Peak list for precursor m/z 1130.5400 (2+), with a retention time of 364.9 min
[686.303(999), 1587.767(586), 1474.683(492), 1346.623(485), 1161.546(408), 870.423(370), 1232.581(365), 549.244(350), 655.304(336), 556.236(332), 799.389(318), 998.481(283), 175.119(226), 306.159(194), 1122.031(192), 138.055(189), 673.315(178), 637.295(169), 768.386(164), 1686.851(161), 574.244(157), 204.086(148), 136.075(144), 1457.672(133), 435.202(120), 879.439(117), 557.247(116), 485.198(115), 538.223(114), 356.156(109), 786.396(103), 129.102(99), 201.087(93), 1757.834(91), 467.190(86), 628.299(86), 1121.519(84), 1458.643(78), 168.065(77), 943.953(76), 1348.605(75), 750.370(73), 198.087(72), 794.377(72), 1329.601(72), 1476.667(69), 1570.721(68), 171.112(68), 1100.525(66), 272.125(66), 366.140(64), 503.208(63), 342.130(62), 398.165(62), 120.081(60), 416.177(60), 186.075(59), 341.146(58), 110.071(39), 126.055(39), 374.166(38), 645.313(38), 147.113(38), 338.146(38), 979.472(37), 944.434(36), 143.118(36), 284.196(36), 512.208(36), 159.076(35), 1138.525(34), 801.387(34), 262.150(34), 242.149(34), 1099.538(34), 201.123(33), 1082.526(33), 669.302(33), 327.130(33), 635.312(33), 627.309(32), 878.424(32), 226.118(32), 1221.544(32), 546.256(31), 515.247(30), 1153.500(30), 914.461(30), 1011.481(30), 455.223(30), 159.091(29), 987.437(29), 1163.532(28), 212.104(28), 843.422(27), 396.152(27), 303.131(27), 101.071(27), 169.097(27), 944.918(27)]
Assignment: GTGSAEAVLQNAYQAIHNEMR (prob. 0.99)
Calculated monoisotopic mass: 2259.0702 Da; Precursor error: -2.1 ppm; Explained intensity: 71%; Observed mass: 2259.065 Da
Peak assignments: 686.303 is y5 | 1587.767 is y13 | 1474.683 is y12 | 1346.623 is y11 | 1161.546 is y9 | 870.423 is y7 | 1232.581 is y10 | 549.244 is y4 | 655.304 is b8-H2O | 556.236 is b7-H2O | 799.389 is y6 | 998.481 is y8 | 175.119 is y1 | 306.159 is y2 | 1122.031 is precursor-NH3++ | 673.315 is b8 | 768.386 is b9-H2O | 1686.851 is y14 | 574.244 is b7 | 136.075 is Imm-Y | 435.202 is y3 | 879.439 is y15++ | 485.198 is b6-H2O | 356.156 is b5-H2O | 786.396 is b9 | 201.087 is int. AE | 943.953 is y16++ | 198.087 is b3-H2O | 1329.601 is y11-NH3 | 171.112 is int. AV | 272.125 is int. AEA | 503.208 is b6 | 110.071 is Imm-H | 374.166 is b5 | 979.472 is y17++ | 143.118 is int. AV-CO | 284.196 is int. AVL | 159.076 is b2 | 242.149 is int. LQ | 1099.538 is b12 | 914.461 is b10 | 1011.481 is b11-NH3 | 303.131 is b4 | 101.071 is Imm-Q

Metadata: Material from Homo sapiens was analysed. Recorded for this sample: material: ejaculated spermatozoa. Cleavage enzyme: trypsin. Fragmentation was carried out by HCD.